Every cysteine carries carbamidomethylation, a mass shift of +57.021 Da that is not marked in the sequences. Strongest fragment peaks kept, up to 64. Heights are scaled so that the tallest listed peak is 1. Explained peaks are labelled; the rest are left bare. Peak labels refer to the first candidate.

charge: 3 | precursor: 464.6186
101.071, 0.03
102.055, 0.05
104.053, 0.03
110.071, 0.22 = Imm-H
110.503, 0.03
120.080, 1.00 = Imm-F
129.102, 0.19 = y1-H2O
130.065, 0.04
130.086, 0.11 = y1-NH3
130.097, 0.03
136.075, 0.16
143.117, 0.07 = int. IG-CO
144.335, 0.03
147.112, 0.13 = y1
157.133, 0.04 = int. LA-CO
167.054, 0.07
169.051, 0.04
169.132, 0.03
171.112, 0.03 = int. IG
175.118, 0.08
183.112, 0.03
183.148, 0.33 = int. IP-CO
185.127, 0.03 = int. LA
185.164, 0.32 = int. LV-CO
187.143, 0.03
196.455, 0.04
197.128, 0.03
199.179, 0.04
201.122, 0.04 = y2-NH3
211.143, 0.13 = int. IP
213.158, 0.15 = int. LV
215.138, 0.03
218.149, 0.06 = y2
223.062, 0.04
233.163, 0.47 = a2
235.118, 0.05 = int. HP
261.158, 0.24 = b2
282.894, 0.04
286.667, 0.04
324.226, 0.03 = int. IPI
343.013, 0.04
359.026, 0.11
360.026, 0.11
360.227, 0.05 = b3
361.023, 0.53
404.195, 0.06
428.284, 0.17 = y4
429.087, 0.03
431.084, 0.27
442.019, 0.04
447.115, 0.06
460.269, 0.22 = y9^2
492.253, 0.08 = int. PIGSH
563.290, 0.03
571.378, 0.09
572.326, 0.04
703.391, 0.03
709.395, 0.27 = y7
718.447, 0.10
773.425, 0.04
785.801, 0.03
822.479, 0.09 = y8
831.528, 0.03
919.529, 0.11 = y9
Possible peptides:
1. FLVIPIGSHPLAK, 0.99
Modifications: none; Calculated monoisotopic mass: 1390.8337 Da; Matched intensity: 64%; Bonds covered: 8 of 12; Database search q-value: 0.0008; Taxon: Sparus aurata; Measured neutral mass: 1390.834 Da

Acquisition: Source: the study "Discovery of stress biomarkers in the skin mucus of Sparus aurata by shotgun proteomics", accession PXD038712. Material from Sparus aurata was analysed. Sample conditions: material: skin mucus; treatment: repeated net-handling. Digestion of the proteins employed trypsin. MS/MS acquired on Q Exactive.